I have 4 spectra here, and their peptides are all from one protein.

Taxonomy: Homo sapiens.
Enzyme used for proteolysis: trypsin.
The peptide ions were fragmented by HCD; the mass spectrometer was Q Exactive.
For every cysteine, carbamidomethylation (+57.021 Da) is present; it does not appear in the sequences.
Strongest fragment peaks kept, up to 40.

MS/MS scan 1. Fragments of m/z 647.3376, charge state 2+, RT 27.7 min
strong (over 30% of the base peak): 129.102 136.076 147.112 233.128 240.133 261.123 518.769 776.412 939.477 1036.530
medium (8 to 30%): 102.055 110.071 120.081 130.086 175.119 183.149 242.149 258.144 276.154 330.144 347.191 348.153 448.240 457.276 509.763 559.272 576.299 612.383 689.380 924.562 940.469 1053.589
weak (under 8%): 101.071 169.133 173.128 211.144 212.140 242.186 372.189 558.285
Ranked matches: {"GSLPYSIQTAEK": "99%"}
Fragment assignments: 101.07: imm(Q) | 102.06: imm(E) | 129.10: y1-H2O | 130.09: y1-NH3 | 136.08: imm(Y) | 147.11: y1 | 183.15: internal LP-CO | 211.14: internal LP | 233.13: internal PY-CO | 240.13: b3-H2O | 242.15: internal IQ | 258.14: b3 | 261.12: internal PY | 276.15: y2 | 330.14: internal PYS-H2O | 347.19: y3 | 348.15: internal PYS | 448.24: y4 | 509.76: y9-H2O++ | 518.77: y9++ | 558.29: y5-H2O | 559.27: y5-NH3 | 576.30: y5 | 689.38: y6 | 776.41: y7 | 939.48: y8 | 1036.53: y9

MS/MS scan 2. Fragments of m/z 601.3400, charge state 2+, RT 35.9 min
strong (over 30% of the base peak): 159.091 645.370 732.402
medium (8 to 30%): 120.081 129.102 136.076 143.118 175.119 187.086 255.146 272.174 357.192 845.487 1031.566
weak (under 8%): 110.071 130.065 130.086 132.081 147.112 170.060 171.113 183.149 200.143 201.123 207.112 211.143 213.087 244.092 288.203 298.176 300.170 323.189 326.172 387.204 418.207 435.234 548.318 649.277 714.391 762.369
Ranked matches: {"GIWLSPLYPR": "99%"}
Fragment assignments: 136.08: imm(Y) | 143.12: a2 | 159.09: imm(W) | 171.11: b2 | 175.12: y1 | 183.15: internal PL-CO | 201.12: internal LS | 211.14: internal PL | 255.15: y2-NH3 | 272.17: y2 | 298.18: internal LSP | 300.17: internal IW | 323.19: y5++ | 357.19: b3 | 387.20: internal WLS | 418.21: y3-NH3 | 435.23: y3 | 548.32: y4 | 645.37: y5 | 714.39: y6-H2O | 732.40: y6 | 845.49: y7 | 1031.57: y8

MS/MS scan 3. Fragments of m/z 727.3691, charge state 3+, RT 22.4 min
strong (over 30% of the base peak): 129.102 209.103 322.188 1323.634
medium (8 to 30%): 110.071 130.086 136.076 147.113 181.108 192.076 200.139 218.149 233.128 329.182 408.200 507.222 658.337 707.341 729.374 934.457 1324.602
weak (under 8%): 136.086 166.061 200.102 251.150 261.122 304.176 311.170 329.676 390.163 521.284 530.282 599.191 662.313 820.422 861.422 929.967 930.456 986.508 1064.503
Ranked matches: {"AHLHAQAKPYENISLCQ(+0.98)AK": "99%"}
Fragment assignments: 110.07: imm(H) | 129.10: y1-H2O | 130.09: y1-NH3 | 136.08: imm(Y) | 147.11: y1 | 181.11: a2 | 200.10: internal AQ | 200.14: y2-H2O | 209.10: b2 | 218.15: y2 | 233.13: internal PY-CO | 251.15: internal HL | 261.12: internal PY | 304.18: b3-H2O | 322.19: b3 | 329.18: y3-H2O | 329.68: b6++ | 390.16: internal PYE | 408.20: internal HAQA | 507.22: y4 | 530.28: b5 | 658.34: b6 | 662.31: y11++ | 707.34: y6 | 729.37: b7 | 820.42: y7 | 861.42: y15++ | 929.97: y16++ | 934.46: y8 | 986.51: y17++ | 1323.63: y11

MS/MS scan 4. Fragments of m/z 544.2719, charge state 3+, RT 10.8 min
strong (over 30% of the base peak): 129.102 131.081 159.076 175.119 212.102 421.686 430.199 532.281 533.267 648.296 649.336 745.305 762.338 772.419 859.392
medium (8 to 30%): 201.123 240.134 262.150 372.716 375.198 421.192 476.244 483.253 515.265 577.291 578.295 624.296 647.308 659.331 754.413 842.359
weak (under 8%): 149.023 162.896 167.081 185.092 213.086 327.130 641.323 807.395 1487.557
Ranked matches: {"KEKDISAPNDGTAQ(+0.98)R": "98%"}
Fragment assignments: 131.08: internal SA-CO | 159.08: internal SA | 175.12: y1 | 201.12: internal IS | 212.10: internal PN | 240.13: b2-H2O | 327.13: internal PND | 375.20: y3 | 421.19: y8-H2O++ | 421.69: y8-NH3++ | 430.20: y8++ | 476.24: y4 | 483.25: b4-H2O | 533.27: y5 | 648.30: y6 | 745.31: y7-NH3 | 754.41: b7-H2O | 762.34: y7 | 772.42: b7 | 842.36: y8-NH3 | 859.39: y8

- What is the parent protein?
  Tyrosyl-DNA phosphodiesterase 1 (TDP1, Q9NUW8).

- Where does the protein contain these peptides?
  KEKDISAPNDGTAQR (112-126), AHLHAQAKPYENISLCQAK (236-254), GIWLSPLYPR (295-304), GSLPYSIQTAEK (458-469).

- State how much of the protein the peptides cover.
  The peptides include 56 of the 608 residues of the protein (9%).